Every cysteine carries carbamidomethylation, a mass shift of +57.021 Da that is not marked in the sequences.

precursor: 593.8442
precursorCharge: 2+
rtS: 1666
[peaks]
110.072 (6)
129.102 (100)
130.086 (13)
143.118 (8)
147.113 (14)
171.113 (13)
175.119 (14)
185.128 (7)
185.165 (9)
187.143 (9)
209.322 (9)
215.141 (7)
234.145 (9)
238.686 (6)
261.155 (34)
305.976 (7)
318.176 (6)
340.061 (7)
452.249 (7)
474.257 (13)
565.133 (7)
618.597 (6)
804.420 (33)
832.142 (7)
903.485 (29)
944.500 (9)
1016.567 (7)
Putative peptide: VAIVSEKGEVR (90%)
Molecular formula: C51H91N15O17 | Theoretical neutral mass: 1185.6717 Da | Error: +1.8 ppm | Matched intensity: 28% | Bond coverage: 4 of 10 | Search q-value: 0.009 | Species: Homo sapiens | Residues whose order the peaks leave open: V1-A2, S5-V10
Fragment ions: 175.119 [y_1], 804.420 [y_7], 903.485 [y_8], 452.249 [y_8++], 1016.567 [y_9], 171.113 [b_2], 143.118 [a_2]

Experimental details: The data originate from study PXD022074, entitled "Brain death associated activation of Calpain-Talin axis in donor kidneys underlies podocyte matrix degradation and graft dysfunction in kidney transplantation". Derived from Homo sapiens. Conditions of this sample: run type: fraction series; material: kidney cortex biopsy, pooled; fraction: gel slice 05. Cleavage enzyme: trypsin. MS/MS acquired on Q Exactive HF.